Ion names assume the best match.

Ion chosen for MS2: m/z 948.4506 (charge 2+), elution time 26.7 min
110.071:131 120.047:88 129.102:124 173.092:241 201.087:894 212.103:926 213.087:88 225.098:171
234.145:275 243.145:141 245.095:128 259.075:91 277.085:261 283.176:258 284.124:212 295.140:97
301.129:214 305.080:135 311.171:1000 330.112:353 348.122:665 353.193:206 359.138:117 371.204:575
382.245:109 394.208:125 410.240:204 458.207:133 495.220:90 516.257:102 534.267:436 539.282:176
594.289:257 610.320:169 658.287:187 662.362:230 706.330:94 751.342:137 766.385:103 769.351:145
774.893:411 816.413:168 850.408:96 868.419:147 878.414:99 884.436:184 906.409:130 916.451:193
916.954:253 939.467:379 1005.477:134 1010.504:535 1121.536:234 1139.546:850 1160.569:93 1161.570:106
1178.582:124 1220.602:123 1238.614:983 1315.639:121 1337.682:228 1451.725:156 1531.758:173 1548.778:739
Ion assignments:
m/z 110.071: imm(H)
m/z 129.102: y1-H2O
m/z 173.092: a2
m/z 201.087: b2
m/z 212.103: int. PN
m/z 225.098: int. HS
m/z 234.145: y2
m/z 243.145: int. NK
m/z 245.095: int. M(ox)P
m/z 259.075: int. EM(ox)-H2O
m/z 277.085: int. EM(ox)
m/z 284.124: b3-CH4SO
m/z 301.129: int. YH
m/z 311.171: int. PNV
m/z 330.112: b3-H2O
m/z 348.122: b3
m/z 353.193: y3-H2O
m/z 359.138: int. M(ox)PN
m/z 371.204: y3
m/z 410.240: int. PNVV
m/z 458.207: int. M(ox)PNV
m/z 495.220: b5-CH4SO
m/z 516.257: y4-H2O
m/z 534.267: y4
m/z 539.282: int. PNVVE
m/z 594.289: b6-CH4SO
m/z 610.320: int. PNVVEA
m/z 658.287: b6
m/z 662.362: y5
m/z 766.385: y13-NH3++
m/z 774.893: y13++
m/z 916.451: precursor-CH4SO++
m/z 916.954: precursor-CH4SO++ isotope
m/z 939.467: y7
m/z 1010.504: y8
m/z 1121.536: y9-H2O
m/z 1139.546: y9
m/z 1220.602: y10-H2O
m/z 1238.614: y10
m/z 1337.682: y11
m/z 1451.725: y12
m/z 1531.758: y13-NH3
m/z 1548.778: y13
Sequence: AEM(ox)PNVVEAYNKYHSK
Estimated confidence: confident
Mods: oxidation on M3 | Formula: C83H126N22O27S | Cleavages seen: 12 of 15 | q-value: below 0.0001 | Measured neutral mass: 1894.887 Da

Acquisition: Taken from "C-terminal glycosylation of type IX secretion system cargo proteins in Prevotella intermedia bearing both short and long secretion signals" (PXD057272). The sample analysed here came from Prevotella intermedia ATCC 25611 = DSM 20706. Experimental condition: strain: ATCC 25611; medium: brain-heart infusion and tryptic soy broth with hemin, vitamin K and cysteine; time: 24 h growth. The peptides result from digestion with trypsin. The data come from Orbitrap Fusion Lumos.